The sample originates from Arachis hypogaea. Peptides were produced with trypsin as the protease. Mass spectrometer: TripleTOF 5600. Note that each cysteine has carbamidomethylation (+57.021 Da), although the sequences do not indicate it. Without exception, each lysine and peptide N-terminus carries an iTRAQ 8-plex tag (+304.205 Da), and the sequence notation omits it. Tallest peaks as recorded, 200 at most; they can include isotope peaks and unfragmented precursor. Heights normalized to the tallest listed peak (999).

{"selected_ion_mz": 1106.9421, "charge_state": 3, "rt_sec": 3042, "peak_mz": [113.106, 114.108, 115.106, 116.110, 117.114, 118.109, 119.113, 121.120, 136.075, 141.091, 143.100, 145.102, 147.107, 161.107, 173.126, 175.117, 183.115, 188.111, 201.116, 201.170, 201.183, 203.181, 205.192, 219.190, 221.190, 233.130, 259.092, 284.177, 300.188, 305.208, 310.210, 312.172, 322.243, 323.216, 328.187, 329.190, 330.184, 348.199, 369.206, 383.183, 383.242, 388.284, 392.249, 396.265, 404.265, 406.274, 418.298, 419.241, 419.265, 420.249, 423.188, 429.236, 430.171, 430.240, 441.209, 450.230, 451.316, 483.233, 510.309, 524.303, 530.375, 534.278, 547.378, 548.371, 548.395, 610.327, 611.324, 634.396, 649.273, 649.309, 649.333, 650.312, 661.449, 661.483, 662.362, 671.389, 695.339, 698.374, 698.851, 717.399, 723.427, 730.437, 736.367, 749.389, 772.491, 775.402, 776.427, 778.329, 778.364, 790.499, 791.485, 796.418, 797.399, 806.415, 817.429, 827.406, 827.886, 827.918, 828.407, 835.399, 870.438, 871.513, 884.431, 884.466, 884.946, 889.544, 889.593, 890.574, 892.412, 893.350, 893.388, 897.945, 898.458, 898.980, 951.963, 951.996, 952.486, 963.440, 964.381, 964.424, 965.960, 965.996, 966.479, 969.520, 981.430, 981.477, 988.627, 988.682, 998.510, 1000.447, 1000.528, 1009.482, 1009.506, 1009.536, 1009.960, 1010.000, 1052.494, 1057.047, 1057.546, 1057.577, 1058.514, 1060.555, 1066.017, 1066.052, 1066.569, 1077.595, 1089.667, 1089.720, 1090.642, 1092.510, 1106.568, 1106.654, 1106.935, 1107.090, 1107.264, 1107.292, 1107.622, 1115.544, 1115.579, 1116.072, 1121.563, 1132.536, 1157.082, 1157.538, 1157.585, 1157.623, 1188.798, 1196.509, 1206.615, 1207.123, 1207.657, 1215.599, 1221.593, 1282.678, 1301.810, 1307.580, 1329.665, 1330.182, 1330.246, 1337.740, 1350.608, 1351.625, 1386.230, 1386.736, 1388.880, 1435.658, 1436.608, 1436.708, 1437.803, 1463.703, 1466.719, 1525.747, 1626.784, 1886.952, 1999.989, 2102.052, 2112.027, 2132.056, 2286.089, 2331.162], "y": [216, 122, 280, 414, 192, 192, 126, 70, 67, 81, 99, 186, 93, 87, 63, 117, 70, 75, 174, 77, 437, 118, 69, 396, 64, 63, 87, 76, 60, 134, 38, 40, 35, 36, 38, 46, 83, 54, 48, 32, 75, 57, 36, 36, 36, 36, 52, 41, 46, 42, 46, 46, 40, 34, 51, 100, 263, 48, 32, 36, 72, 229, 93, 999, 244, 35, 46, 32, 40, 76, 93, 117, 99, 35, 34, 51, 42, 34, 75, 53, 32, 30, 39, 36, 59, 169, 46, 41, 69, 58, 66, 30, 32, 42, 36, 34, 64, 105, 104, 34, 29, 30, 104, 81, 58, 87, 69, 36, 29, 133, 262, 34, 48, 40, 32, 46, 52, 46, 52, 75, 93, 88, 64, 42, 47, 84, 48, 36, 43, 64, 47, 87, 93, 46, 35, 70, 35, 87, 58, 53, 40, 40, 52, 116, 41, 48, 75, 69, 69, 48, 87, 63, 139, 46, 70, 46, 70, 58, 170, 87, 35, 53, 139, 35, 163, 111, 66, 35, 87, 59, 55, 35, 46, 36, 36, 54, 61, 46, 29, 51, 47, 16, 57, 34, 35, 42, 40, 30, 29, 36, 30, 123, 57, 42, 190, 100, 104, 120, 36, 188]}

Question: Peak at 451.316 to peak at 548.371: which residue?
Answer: Subtraction gives 97.055, which matches the residue mass of proline (P) (97.053).

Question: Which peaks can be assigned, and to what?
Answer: 113.106 is tag reporter, 114.108 is tag reporter, 115.106 is tag reporter, 116.110 is tag reporter, 117.114 is tag reporter, 118.109 is tag reporter, 119.113 is tag reporter, 121.120 is tag reporter, 136.075 is imm Y, 300.188 is int SLV, 305.208 is intact tag, 328.187 is int VVE, 451.316 is y(1), 534.278 is b(2), 548.371 is y(2), 649.309 is b(3), 661.449 is y(3), 698.851 is b(7)^2, 772.491 is y(4)-18, 778.364 is b(4), 790.499 is y(4), 827.918 is b(9)^2, 884.431 is b(10)^2, 889.544 is y(5), 893.388 is b(5), 964.424 is b(6), 965.960 is b(11)^2, 988.627 is y(6), 1009.482 is b(12)^2, 1057.047 is b(13)-18^2, 1057.546 is b(13)-18^2 M+1, 1066.052 is b(13)^2, 1089.667 is y(7), 1106.935 is prec^3, 1107.264 is prec^3 M+1, 1115.579 is b(14)^2, 1116.072 is b(14)^2 M+1, 1157.082 is b(15)-18^2, 1157.585 is b(15)-18^2 M+1, 1206.615 is b(16)-18^2, 1207.123 is b(16)-18^2 M+1, 1215.599 is b(16)^2, 1301.810 is y(9), 1329.665 is b(18)^2, 1386.230 is b(19)^2, 1386.736 is b(19)^2 M+1, 1388.880 is y(10), 1525.747 is b(8), 1999.989 is b(12)-18, 2331.162 is b(15)

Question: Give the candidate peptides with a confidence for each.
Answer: NDDEDAKEELYSLVTVVEIPK
Estimated confidence: 99%
Not ruled out: n/a